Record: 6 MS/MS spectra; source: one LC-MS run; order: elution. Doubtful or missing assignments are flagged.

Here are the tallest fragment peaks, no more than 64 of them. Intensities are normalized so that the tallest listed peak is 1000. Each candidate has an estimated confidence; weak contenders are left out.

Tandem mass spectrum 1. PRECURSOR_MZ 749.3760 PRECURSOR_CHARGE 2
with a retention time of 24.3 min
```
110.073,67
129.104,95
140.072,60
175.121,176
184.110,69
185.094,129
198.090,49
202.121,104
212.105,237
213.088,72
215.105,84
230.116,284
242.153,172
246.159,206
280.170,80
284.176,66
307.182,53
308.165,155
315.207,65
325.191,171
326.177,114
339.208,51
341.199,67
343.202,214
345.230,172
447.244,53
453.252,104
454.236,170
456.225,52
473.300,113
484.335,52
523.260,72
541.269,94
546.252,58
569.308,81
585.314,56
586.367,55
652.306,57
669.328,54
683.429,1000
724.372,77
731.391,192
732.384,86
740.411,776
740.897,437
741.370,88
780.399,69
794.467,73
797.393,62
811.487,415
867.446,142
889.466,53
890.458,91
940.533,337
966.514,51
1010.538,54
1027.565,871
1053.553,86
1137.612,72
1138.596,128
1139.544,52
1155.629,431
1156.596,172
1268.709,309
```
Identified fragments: 284.176 [y2 +HK], 447.244 [y3 +Y], 780.399 [y6 +GYI], 867.446 [y7 +S], 966.514 [y8 +V], 1053.553 [y9 +S], 215.105 [b2 +VD], 129.104 [y1-H2O], 110.073 [immonium H]
Match: VDETSVSGYIYHK
ID confidence: 0.90

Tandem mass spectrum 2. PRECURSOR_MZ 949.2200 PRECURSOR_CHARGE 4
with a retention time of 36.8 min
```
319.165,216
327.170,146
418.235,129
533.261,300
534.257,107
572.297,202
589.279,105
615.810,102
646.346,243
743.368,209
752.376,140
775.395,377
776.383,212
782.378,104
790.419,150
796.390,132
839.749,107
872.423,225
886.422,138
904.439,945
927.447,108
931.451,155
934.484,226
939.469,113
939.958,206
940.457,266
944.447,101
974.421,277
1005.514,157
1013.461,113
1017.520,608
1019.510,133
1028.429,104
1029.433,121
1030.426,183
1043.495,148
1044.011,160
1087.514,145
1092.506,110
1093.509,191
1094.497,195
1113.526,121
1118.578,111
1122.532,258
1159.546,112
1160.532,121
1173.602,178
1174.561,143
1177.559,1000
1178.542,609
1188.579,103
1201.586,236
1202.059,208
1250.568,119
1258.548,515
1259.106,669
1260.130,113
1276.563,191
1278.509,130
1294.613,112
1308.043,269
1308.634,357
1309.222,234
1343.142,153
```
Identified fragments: 319.165 [y3 +DGK], 418.235 [y4 +V], 533.261 [y5 +D], 646.346 [y6 +I], 775.395 [y7 +E], 904.439 [y8 +E], 1017.520 [y9 +I], 1177.559 [y10 +C(+57.02)], 589.279 [y10^2+], 572.297 [b10^2+], 615.810 [b11^2+ +S], 752.376 [b14^2+ +SSV], 1043.495 [b20^2+], 1122.532 [b22^2+ +SA], 782.378 [b23^3+ +T], 1201.586 [b24^2+ +G], 872.423 [b26^3+ +NV], 886.422 [y8-H2O], 1159.546 [y10-H2O], 1160.532 [y10-NH3], 1092.506 [y21-H2O^2+], 743.368 [b14-H2O^2+], 1113.526 [b22-H2O^2+], 944.447 [precursor-NH3^4+]
Match: KRVDVEESEASSSVSISHSASATGNVC(+57.02)IEEIDVDGK as its M+2 isotope
ID confidence: 0.65
Alternatives: KRVDVEESEASSSVSISHSASATGN(+0.98)VC(+57.02)IEEIDVDGK as its M+1 isotope (0.25)
Either deamidation, or the instrument picked a heavier isotope.

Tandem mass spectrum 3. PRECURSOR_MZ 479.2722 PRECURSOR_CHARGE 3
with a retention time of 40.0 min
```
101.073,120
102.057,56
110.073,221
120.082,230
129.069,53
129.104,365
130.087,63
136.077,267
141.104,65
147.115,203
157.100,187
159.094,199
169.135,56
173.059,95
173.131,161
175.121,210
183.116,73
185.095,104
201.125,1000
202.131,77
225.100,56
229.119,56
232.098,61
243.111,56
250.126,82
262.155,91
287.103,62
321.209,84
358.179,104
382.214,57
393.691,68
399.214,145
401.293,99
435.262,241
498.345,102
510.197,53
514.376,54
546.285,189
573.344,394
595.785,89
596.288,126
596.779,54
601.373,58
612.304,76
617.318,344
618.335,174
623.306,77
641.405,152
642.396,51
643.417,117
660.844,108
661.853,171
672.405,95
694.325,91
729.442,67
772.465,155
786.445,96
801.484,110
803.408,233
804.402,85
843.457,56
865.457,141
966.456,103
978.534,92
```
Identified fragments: 147.115 [y1 +K], 865.457 [y7], 978.534 [y8 +I], 618.335 [y11^2+ +SGL], 661.853 [y12^2+ +S], 201.125 [b2 +LS], 129.104 [y1-H2O], 130.087 [y1-NH3], 183.116 [b2-H2O], 173.131 [a2], 120.082 [immonium F], 202.131 [b2 isotope]
Match: LSSGLIDKVDNFK
ID confidence: 0.80

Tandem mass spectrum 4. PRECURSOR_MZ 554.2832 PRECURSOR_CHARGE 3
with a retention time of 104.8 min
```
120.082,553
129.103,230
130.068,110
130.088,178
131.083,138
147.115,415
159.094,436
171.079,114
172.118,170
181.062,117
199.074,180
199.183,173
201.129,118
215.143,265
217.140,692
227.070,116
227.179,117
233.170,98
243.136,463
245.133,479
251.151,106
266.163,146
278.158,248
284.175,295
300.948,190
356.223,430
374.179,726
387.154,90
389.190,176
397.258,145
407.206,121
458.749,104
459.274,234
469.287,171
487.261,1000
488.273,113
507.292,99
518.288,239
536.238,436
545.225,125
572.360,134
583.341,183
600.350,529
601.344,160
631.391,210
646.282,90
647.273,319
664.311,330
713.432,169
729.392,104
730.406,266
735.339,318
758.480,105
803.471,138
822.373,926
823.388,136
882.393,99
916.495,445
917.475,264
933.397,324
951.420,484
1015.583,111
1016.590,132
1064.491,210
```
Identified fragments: 147.115 [y1 +K], 284.175 [y2 +H], 397.258 [y3 +L], 583.341 [y4 +W], 730.406 [y5 +F], 916.495 [y6 +W], 458.749 [y6^2+], 601.344 [y9^2+ +SVV], 646.282 [b6], 129.103 [y1-H2O], 130.088 [y1-NH3], 266.163 [y2-H2O], 227.070 [b2-H2O], 120.082 [immonium F], 159.094 [immonium W]
Match: EDNTSVVWFWLHK
ID confidence: 0.99

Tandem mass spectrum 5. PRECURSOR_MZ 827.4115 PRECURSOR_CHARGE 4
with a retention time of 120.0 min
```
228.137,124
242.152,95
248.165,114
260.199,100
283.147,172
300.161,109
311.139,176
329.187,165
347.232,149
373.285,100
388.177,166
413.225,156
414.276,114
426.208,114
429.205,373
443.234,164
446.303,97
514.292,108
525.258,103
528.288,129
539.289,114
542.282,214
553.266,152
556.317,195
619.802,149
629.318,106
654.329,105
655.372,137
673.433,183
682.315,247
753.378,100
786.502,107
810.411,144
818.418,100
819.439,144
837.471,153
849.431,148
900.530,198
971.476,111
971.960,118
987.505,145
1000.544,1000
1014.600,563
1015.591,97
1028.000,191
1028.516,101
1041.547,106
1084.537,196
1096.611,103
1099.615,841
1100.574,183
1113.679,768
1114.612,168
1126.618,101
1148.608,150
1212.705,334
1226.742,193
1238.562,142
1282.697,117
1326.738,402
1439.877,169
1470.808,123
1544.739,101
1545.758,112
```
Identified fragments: -
Match: none found

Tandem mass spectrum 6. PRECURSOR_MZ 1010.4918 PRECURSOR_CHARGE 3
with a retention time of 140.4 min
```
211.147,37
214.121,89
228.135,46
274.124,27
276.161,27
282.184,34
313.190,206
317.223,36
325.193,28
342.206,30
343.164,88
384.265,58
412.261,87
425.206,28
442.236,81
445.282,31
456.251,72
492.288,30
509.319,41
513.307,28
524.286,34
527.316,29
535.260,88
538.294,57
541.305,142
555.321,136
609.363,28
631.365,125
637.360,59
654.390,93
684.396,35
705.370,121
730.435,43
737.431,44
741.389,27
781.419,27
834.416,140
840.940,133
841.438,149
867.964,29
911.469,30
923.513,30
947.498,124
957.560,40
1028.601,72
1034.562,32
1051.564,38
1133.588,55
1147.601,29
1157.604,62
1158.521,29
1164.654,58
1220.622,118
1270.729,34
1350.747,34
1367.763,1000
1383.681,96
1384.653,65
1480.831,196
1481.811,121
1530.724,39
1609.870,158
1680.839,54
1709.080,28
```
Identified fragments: 276.161 [y2 +EK], 535.260 [y4 +C(+57.02)V], 705.370 [y6 +GL], 834.416 [y7 +E], 947.498 [y8 +L], 1133.588 [y9 +W], 1220.622 [y10 +S], 1383.681 [y11 +Y], 1530.724 [y12 +F], 228.135 [b2 +LN], 325.193 [b3 +P], 509.319 [b5 +LA], 781.419 [b8 +SGQ], 492.288 [b5-NH3]
Match: LNPLASGQGTSEENTFYSWLEGLC(+57.02)VEK
ID confidence: 0.90

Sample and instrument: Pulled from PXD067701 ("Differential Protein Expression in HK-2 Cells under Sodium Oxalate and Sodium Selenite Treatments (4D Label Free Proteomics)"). Biological source: Homo sapiens. The sample: strain: HK-2; material: cells. Protease for the digest: trypsin. Spectra were acquired by HCD fragmentation; the instrument was Q Exactive.